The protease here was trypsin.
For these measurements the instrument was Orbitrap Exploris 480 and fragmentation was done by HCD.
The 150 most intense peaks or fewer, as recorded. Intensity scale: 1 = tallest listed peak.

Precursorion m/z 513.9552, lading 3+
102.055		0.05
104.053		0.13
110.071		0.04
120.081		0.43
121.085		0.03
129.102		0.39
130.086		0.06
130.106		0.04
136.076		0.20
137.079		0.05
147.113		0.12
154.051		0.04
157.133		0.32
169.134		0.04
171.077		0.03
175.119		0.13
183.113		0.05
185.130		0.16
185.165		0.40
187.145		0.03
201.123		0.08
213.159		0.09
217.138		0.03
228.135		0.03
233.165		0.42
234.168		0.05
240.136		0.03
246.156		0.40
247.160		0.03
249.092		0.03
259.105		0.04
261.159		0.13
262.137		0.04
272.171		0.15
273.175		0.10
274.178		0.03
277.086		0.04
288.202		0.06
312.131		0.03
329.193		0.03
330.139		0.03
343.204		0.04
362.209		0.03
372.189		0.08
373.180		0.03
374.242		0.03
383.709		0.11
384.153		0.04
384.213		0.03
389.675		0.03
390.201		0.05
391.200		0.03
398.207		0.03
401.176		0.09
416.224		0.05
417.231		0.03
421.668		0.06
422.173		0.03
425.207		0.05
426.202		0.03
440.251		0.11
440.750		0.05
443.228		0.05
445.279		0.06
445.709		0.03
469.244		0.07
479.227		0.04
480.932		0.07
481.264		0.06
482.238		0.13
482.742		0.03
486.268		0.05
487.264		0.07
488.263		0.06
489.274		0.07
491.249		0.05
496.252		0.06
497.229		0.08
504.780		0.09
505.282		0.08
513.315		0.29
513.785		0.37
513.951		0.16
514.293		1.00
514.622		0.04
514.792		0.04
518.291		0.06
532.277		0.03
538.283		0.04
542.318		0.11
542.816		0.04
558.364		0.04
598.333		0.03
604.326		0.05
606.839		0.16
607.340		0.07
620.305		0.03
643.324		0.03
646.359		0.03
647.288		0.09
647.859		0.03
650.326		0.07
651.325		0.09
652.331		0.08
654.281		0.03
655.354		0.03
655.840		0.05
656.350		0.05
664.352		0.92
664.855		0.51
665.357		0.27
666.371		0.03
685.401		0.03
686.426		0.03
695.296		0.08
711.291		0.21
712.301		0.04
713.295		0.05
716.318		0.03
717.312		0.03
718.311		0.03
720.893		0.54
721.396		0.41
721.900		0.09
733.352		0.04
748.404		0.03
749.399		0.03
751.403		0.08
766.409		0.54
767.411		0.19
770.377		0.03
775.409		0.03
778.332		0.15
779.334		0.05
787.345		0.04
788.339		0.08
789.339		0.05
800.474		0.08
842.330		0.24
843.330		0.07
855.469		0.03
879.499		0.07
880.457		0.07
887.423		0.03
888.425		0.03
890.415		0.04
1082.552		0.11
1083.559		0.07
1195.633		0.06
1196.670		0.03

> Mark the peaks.
mz,ion
664.352,y11^2+
720.893,y12^2+
664.855,y11^2+ iso1
721.396,y12^2+ iso1
185.165,a2
246.156,y2
606.839,y10^2+
513.951,parent^3+
175.119,y1
542.318,y9^2+
440.251,int(PVKD)
213.159,b2
721.900,y12^2+ iso2
480.932,y12^3+
489.274,y4
607.340,y10^2+ iso1
1195.633,y10-NH3
481.264,y12^3+ iso1
655.840,y11-NH3^2+
102.055,imm. E
542.816,y9^2+ iso1
343.204,y6^2+
647.859,b11^2+
685.401,y6
247.160,y2 iso1
655.354,y11-H2O^2+

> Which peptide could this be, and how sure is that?
VLDELREPVKDAR
Estimated probability: 99%
Apparently also in the isolation window: FLTFKQDK [z=2] - y1 147.113, b2 261.159, b3 362.209, y3 390.201, y4 518.291, y5 665.357, y6 766.409, y7 879.499, b7 880.457